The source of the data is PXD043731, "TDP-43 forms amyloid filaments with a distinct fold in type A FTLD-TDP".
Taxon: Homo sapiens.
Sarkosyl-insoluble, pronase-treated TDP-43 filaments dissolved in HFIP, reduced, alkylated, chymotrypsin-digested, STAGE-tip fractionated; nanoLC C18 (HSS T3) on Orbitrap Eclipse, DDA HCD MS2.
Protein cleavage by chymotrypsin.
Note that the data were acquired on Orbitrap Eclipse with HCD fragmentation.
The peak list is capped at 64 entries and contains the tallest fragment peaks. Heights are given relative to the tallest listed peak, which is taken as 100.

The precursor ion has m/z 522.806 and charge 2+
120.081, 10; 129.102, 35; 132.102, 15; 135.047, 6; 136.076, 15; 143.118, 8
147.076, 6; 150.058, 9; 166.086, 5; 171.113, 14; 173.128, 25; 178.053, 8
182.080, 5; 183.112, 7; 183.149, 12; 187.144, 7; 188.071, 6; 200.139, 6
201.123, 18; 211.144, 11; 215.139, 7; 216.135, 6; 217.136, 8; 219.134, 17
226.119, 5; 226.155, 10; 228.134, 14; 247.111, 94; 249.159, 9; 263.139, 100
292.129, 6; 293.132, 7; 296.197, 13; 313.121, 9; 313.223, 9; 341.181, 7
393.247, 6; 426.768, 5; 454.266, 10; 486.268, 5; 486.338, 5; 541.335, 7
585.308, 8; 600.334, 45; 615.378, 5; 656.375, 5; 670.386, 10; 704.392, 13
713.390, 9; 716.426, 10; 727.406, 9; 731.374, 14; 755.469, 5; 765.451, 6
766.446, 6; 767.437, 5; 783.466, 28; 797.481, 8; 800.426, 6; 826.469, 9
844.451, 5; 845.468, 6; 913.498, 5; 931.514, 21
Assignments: y6-NH3 (600.334) | y10 (931.514) | y2-H2O (201.123) | y2 (219.134) | y1 (132.102) | b2 (171.113) | b3 (228.134) | y7 (704.392) | b9 (826.469) | b8 (727.406) | a2 (143.118) | a3 (200.139) | b10 (913.498)
Possible peptides:
1. IGGISKGNVSL - 99%
Modifications: none
Elemental formula: C45H81N13O15
Matched intensity: 23%
Cleavages seen: 7 of 10
From protein: Major facilitator superfamily domain-containing protein 10 (MFSD10, Q14728)
Residues: 149-159
Taxon: Homo sapiens
Order not shown by the fragments: S5-N8